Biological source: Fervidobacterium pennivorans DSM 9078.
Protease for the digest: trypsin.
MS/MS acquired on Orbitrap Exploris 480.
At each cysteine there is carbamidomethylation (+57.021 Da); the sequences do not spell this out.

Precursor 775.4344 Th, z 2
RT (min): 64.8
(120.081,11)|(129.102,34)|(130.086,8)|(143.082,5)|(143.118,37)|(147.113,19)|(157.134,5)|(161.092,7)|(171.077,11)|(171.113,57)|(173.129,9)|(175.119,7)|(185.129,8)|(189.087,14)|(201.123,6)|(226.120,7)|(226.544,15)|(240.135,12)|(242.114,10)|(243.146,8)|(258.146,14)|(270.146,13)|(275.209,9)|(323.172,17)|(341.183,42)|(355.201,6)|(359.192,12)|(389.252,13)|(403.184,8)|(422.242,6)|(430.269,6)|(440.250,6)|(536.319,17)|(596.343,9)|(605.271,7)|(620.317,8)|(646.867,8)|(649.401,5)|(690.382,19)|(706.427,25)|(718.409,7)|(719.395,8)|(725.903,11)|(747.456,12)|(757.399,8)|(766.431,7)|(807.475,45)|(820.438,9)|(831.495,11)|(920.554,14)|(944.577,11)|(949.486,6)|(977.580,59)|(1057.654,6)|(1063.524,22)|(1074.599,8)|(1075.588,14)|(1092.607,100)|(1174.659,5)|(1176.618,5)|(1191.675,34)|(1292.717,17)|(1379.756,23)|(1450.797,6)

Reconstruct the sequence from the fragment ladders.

The 2+ precursor at m/z 775.4344 corresponds to a neutral mass of 1548.854 Da.

Stepping through the y ions from the C-terminus, beginning from water plus a proton (19.018):
y1 147.113: +128.095 = K
y2 275.209: +128.096 = K
y3 389.252: +114.043 = N
y4 536.319: +147.067 = F
y5 649.401: +113.082 = L/I
y6 706.427: +57.026 = G
y7 807.475: +101.048 = T
y8 920.554: +113.079 = L/I
y9 977.580: +57.026 = G
y10 1092.607: +115.027 = D
y11 1191.675: +99.068 = V
y12 1292.717: +101.042 = T
y13 1379.756: +87.039 = S
y14 1450.797: +71.041 = A
Interval from the last y ion to the full peptide (MH+): 99.06 = V

b ions: N-terminus first, starting mass one proton (1.007):
b2 171.113: +170.106 = a gap consistent with A + V, or G + L/I
b3 258.146: +87.033 = S
b4 359.192: +101.046 = T

Match: VASTVDGLTGLFNKK, calculated mass 1548.851 Da. The ladders do not distinguish L from I.

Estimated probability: 0.99
Assigned peaks:
imm. F	120.08
y1-H2O	129.10
y1-NH3	130.09
a2	143.12
y1	147.11
ST-CO internal	161.09
ST-H2O internal	171.08
b2	171.11
TV-CO internal	173.13
ST internal	189.09
TV internal	201.12
b3-H2O	240.14
NK internal	243.15
b3	258.15
y2	275.21
b4-H2O	341.18
b4	359.19
y3	389.25
STVD internal	403.18
b5-H2O	440.25
y4	536.32
y11^2	596.34
y12^2	646.87
y5	649.40
y13^2	690.38
y6	706.43
y14^2	725.90
p-H2O^2	766.43
y7	807.48
y8	920.55
y9	977.58
y10-H2O	1074.60
y10-NH3	1075.59
y10	1092.61
y11-NH3	1174.66
y11	1191.68
y12	1292.72
y13	1379.76
y14	1450.80
Probable second peptide in the scan: IASTINETVSLMNR [z=2] - y1 175.12, b2 185.13, y5 620.32, y7 820.44, y8 949.49, y9 1063.52